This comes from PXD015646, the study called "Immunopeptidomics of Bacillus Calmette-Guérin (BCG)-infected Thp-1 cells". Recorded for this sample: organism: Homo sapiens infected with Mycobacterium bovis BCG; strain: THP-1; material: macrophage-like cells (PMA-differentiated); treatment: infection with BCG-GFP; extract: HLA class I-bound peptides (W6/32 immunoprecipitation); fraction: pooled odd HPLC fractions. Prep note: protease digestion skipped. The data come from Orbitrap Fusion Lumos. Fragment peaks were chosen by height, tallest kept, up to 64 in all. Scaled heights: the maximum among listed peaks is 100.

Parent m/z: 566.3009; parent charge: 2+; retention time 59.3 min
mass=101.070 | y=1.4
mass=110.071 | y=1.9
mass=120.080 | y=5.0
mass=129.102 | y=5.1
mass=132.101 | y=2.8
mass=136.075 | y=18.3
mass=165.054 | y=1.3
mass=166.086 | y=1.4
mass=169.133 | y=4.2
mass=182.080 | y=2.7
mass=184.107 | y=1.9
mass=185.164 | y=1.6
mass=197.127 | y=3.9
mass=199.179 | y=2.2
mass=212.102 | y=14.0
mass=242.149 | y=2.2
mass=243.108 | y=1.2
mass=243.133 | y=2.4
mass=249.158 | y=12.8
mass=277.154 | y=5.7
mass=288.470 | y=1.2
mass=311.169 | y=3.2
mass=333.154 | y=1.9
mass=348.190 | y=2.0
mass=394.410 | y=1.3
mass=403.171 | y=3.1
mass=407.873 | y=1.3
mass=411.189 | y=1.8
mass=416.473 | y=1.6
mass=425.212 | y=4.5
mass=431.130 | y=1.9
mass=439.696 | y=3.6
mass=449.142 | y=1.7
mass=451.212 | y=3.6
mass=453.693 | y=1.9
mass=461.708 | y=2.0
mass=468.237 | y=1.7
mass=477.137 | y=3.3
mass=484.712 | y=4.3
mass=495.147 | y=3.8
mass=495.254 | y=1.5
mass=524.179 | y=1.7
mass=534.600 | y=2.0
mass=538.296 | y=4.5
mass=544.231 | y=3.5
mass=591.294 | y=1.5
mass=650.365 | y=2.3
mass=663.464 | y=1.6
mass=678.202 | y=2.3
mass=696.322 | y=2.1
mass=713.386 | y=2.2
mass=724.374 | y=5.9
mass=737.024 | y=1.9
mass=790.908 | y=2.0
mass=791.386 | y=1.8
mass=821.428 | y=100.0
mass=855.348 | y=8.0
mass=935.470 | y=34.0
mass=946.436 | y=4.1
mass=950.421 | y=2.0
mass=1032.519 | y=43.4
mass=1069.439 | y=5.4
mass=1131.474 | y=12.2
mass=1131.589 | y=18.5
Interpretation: VPNPWIRSY
Assignment confidence: 99%
PTMs: none; Calculated monoisotopic mass: 1130.5873 Da; Error: -0.0 ppm; Explained intensity: 64%; Source protein: Pseudokinase FAM20A (FAM20A, Q96MK3); Observed mass: 1130.587 Da; Order not shown by the fragments: R7-S8
Identified fragments:
136.075	imm. Y
169.133	a2
182.080	y1
184.107	internal-PN-CO
197.127	b2
212.102	internal-PN
311.169	b3
425.212	y3
468.237	y7++
538.296	y4
724.374	y5
821.428	y6
935.470	y7
1032.519	y8
1131.589	p